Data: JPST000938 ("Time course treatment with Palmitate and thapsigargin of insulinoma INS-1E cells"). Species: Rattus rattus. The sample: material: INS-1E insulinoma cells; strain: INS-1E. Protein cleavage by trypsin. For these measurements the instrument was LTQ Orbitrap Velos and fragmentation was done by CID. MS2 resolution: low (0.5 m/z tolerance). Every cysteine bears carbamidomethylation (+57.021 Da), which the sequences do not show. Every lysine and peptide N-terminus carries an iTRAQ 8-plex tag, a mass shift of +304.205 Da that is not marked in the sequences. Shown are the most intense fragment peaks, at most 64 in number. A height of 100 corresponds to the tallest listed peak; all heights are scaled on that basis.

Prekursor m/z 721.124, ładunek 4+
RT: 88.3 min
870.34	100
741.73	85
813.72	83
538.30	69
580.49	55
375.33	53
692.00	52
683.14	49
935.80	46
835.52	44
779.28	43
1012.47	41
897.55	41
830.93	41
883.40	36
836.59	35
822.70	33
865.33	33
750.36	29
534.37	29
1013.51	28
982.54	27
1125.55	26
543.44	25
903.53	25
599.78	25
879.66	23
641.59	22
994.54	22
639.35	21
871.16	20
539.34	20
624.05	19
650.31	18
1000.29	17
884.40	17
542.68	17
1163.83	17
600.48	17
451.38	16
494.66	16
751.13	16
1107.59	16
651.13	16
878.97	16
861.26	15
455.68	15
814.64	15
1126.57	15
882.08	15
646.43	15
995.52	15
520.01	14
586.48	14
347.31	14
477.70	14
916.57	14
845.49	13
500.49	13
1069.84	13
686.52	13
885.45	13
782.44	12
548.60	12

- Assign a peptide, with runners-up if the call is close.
  HNVDDSLLTTVGSLLEDETYTVR
Estimated confidence: secure

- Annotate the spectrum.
    375.33 y(3)
  538.30 y(4)
  543.44 b(7)^2
  599.78 b(8)^2
  639.35 y(5)
  650.31 b(9)^2
  692.00 y(12)^2
  741.73 y(13)^2
  750.36 y(6)-H2O or b(11)^2
  779.28 b(12)^2
  822.70 b(13)^2
  878.97 b(14)^2
  883.40 y(7)
  884.40 y(7) isotope
  935.80 b(15)^2
  1000.29 b(16)^2
  1012.47 y(8)
  1013.51 y(8) isotope
  1107.59 y(9)-H2O
  1125.55 y(9)
  1126.57 y(9) isotope
  1163.83 y(21)^2 or b(19)-H2O^2